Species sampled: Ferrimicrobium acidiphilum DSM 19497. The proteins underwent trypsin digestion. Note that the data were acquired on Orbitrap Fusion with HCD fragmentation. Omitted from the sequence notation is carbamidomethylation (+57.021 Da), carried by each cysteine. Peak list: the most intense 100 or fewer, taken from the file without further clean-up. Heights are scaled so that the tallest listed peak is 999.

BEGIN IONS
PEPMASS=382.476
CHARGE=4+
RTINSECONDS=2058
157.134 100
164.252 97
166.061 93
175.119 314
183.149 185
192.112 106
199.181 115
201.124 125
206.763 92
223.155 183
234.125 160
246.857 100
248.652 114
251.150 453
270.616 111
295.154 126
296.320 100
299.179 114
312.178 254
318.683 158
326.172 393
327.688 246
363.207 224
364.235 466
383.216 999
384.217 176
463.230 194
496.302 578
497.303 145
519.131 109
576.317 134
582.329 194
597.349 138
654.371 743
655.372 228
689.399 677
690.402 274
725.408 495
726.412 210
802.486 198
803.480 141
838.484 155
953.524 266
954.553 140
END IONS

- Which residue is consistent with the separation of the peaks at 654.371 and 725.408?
  The residue matching the gap of 71.037 is alanine (A), residue mass 71.037.

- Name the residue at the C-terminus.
  Arginine (R).

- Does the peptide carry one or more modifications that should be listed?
  No, none.

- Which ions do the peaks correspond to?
  y1 175.119 | y2 312.178 | y3^2 192.112 | y4 496.302 | y4^2 248.652 | y5 597.349 | y5^2 299.179 | y6 654.371 | y6^2 327.688 | y7 725.408 | y7^2 363.207 | y8 838.484 | y9 953.524 | y11^2 582.329 | b3 364.235 | b6 689.399 | b7 802.486 | y2-NH3 295.154 | y6-H2O^2 318.683 | a2 199.181 | internal LH-CO 223.155 | internal LH 251.150 | internal PLD 326.172 | internal HPLD 463.230 | y4+i 497.303 | y6+i 655.372 | b6+i 690.402 | y7+i 726.412

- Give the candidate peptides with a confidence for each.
  LLHPLDLAGTLAHR (95%)

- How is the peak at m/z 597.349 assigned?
  The signal at m/z 597.349 corresponds to y5, namely the last 5 residues (TLAHR), charge 1+.

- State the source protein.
  Uncharacterized protein (FEAC_14840, A0A0D8FWP8), residues 42 to 55.